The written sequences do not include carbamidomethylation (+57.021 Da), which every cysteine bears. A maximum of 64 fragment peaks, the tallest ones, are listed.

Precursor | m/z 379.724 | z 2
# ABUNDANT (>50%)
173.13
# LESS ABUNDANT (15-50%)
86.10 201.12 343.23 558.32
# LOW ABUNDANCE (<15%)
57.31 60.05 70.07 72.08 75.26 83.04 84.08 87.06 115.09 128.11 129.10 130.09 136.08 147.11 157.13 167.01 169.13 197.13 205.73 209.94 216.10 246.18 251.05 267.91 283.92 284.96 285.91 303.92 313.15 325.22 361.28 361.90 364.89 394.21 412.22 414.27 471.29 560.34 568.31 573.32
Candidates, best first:
- SLSGAPVK - 99%
PTMs: none | Formula: C33H59N9O11 | Monoisotopic mass: 757.4334 Da | Explained intensity: 79% | Taxon: Bacillus atrophaeus | Neutral mass: 757.433 Da | Residues whose order the peaks leave open: S1-L2
Fragment assignments: 173.13: a(2), 558.32: y(6), 86.10: imm L/I, 343.23: y(3), 201.12: b(2), 147.11: y(1), 129.10: y(1)-H2O, 471.29: y(5), 169.13: internal PV-CO, 60.05: a(1), 197.13: internal PV, 313.15: internal SGAP, 414.27: y(4), 70.07: imm P, 84.08: imm K-NH3, 72.08: imm V, 130.09: y(1)-NH3, 216.10: internal SGA, 325.22: y(3)-H2O, 246.18: y(2)

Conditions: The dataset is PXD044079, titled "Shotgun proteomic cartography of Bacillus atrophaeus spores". Species: Bacillus atrophaeus ATCC 9372. Sample details: strain: ATCC 9372; material: spores; extract: SDS-PAGE single band, trypsin digest. Enzyme used for proteolysis: trypsin. The mass spectrometer used for acquisition was Q Exactive HF.